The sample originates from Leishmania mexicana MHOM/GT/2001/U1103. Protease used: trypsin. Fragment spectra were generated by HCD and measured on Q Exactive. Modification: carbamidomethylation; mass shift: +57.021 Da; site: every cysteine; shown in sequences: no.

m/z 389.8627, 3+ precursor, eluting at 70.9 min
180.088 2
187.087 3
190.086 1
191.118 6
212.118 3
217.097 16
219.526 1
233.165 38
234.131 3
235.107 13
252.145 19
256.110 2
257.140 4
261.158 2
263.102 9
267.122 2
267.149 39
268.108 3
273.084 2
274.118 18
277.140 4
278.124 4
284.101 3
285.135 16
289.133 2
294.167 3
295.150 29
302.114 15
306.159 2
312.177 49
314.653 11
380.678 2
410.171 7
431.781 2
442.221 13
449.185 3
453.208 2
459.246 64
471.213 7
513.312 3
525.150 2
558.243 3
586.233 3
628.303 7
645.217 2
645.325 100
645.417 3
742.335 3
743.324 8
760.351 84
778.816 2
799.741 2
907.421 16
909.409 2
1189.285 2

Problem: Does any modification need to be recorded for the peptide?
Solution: Modifications to report: none.

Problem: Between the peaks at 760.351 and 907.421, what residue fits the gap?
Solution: The gap amounts to 147.070; the matching residue is phenylalanine (F) at residue mass 147.068.

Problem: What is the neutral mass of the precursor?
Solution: Using (m/z − 1.00728) × 3, the mass is 1166.566 Da.

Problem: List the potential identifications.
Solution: LFFDWFHR (0.99)

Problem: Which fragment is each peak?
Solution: 233.165 [a2] | 235.107 [int. FD-28] | 257.140 [int. FH-28] | 261.158 [b2] | 263.102 [int. FD] | 274.118 [int. DW-28] | 285.135 [int. FH] | 294.167 [y2-18] | 295.150 [y2-17] | 302.114 [int. DW] | 312.177 [y2] | 314.653 [y4-17^2+] | 380.678 [y5^2+] | 410.171 [int. FFD] | 442.221 [y3-17] | 459.246 [y3] | 471.213 [int. WFH] | 628.303 [y4-17] | 645.325 [y4] | 742.335 [y5-18] | 743.324 [y5-17] | 760.351 [y5] | 907.421 [y6]

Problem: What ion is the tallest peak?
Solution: For m/z 645.325, the assignment is y4: the last 4 residues (WFHR), charge 1+.